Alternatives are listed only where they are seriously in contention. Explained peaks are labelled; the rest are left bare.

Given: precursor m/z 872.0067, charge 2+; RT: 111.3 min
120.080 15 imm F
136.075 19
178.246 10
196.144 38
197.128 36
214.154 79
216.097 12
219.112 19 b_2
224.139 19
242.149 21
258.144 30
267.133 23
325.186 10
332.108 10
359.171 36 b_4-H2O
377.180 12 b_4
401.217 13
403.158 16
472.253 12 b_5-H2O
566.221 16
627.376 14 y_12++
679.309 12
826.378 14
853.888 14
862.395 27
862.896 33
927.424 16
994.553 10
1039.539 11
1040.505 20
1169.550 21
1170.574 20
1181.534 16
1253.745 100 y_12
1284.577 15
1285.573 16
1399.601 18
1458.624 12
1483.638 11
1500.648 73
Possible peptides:
1. FAASIPSVVNVLDAVIK (prob. 60%)
Precursor neutral mass: 1741.999 Da

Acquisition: Experimental condition: organism: Saccharomyces cerevisiae. Digestion of the proteins employed trypsin. Fragmentation technique: HCD.